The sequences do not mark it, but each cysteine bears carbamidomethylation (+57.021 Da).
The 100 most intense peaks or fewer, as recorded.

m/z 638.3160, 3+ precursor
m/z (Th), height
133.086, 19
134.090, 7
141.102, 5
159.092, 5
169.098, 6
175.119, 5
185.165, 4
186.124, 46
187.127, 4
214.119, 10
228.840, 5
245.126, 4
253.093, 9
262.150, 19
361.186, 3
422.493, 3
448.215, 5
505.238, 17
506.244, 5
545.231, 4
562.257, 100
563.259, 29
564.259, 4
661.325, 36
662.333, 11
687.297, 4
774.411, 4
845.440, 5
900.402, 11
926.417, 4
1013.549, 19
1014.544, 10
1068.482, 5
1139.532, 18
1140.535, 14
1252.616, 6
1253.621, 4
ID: NVFTWHDPAALVGGGESR (99%)
PTMs: none; Explained intensity: 90%; Backbone bonds with an ion: 11 of 17; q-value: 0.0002; Protein match: Ribonuclease E (rne, A0A0H3CAR6); Species: Caulobacter vibrioides; Observed mass: 1911.926 Da; Peptide ends: one end was not made by the enzyme; Stretches of unproven order: N1-V2, T4-D7, P8-A9, G15-E16
Peak labels:
| m/z | ion |
|---|---|
| 562.257 | y6 |
| 186.124 | a2 |
| 661.325 | y7 |
| 563.259 | y6 isotope |
| 262.150 | y2 |
| 1013.549 | y11 |
| 1139.532 | b10 |
| 505.238 | y5 |
| 1140.535 | b10 isotope |
| 900.402 | b7 |
| 662.333 | y7 isotope |
| 214.119 | b2 |
| 1014.544 | y11 isotope |
| 253.093 | int. HD |
| 169.098 | int. PA |
| 1252.616 | b11 |
| 506.244 | y5 isotope |
| 141.102 | int. PA-CO |
| 1068.482 | b9 |
| 159.092 | W immonium |
| 175.119 | y1 |
| 448.215 | y4 |
| 845.440 | y9 |
| 1253.621 | b11 isotope |
| 187.127 | a2 isotope |
| 564.259 | y6 2nd isotope |
| 545.231 | y6-NH3 |
| 245.126 | y2-NH3 |
| 774.411 | y8 |
| 361.186 | b3 |

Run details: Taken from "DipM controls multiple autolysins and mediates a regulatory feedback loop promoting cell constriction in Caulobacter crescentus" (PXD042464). Species sampled: Caulobacter vibrioides. Conditions of this sample: strain: NA1000 derivative; material: cells; extract: anti-FLAG co-immunoprecipitation after formaldehyde crosslinking. The sample was digested using trypsin. The measurements used Q Exactive Plus as the mass spectrometer and HCD for fragmentation.